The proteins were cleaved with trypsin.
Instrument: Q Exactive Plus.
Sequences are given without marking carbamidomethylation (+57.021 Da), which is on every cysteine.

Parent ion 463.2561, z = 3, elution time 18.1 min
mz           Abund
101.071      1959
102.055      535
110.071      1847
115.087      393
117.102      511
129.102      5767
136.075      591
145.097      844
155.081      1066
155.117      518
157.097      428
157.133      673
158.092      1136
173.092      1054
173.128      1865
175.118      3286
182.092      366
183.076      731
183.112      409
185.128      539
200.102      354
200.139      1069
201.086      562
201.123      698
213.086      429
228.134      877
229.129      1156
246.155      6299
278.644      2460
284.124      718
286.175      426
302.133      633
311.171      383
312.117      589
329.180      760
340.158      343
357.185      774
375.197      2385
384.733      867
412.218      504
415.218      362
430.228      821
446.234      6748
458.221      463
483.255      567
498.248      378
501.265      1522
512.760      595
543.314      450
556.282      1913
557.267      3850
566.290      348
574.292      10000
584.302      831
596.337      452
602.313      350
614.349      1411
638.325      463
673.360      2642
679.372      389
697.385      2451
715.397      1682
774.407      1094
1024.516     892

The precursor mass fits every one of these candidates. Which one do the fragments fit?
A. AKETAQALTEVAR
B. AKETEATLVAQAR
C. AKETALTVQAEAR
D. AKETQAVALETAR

C
Match counts for b and y ions: 6 for A, 5 for B, 13 for C and 5 for D.

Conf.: 99%
Fragment ions: 101.071 immonium Q; 102.055 immonium E; 145.097 internal TA-CO; 155.081 internal TA-H2O; 157.133 internal AL-CO; 158.092 y1-NH3+; 173.092 internal TA; 173.128 internal TV-CO; 175.118 y1+; 183.076 internal AE-H2O; 183.112 b2-NH3+; 185.128 internal AL; 200.102 internal QA; 200.139 b2+; 201.086 internal AE; 201.123 internal TV; 228.134 internal VQ; 229.129 y2-NH3+; 246.155 y2+; 278.644 y5-H2O++; 284.124 internal ETA-H2O; 286.175 internal TAL; 302.133 internal ETA; 311.171 b3-H2O+; 329.180 b3+; 357.185 y3-H2O+; 375.197 y3+; 412.218 b4-H2O+; 415.218 internal ETAL; 430.228 b4+; 446.234 y4+; 483.255 b5-H2O+; 501.265 b5+; 556.282 y5-H2O+; 557.267 y5-NH3+; 574.292 y5+; 596.337 b6-H2O+; 614.349 b6+; 673.360 y6+; 697.385 b7-H2O+; 715.397 b7+; 774.407 y7+